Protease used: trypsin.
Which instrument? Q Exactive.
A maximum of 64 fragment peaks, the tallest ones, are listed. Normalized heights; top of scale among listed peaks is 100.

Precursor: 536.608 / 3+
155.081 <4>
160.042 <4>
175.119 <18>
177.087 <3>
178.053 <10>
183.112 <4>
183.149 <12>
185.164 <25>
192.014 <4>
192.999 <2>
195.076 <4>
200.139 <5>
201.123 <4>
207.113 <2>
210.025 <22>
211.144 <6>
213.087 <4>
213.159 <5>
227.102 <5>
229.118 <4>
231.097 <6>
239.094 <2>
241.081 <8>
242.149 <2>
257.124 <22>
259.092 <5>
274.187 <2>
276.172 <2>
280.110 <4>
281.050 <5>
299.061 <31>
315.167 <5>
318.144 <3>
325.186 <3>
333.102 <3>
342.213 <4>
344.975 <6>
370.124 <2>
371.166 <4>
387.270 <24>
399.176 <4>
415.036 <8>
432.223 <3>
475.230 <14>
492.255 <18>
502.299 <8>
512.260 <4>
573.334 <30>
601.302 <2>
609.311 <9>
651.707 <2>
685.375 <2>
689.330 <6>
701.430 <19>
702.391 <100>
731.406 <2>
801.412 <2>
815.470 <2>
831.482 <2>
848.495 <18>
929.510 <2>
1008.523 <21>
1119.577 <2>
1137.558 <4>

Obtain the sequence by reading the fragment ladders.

The neutral mass calculated from the precursor m/z 536.608 and charge 3+ is 1606.802 Da.

y-ion ladder, read starting at the C-terminus, from H2O plus a proton (19.018):
y1 175.119: +156.101 = R
y2 274.187: +99.068 = V
y3 387.270: +113.083 = L/I
y4 502.299: +115.029 = D
y5 573.334: +71.035 = A
y6 701.430: +128.096 = K
y7 848.495: +147.065 = F
y8 1008.523: +160.028 = C(+57.02)
y9 1137.558: +129.035 = E
Step from the final y ion to the whole peptide (MH+): 470.25 = a gap, left open

The steps fix <470.25>EC(+57.02)FKADLVR, where a mass stands for residues that they leave open. L is written for L/I.

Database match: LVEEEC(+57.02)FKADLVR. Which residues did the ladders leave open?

LVEE weighs 470.238, for the gap of 470.25.
Calculated mass 1606.802 Da; observed 1606.802 Da.

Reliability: high
Matched peaks: y1 175.119, a2 185.164, b2 213.159, y2 274.187, internal-KAD 315.167, y6-18^2 342.213, y3 387.270, y4 502.299, y5 573.334, y11-18^2 689.330, y6 701.430, y7 848.495, y8 1008.523, y9 1137.558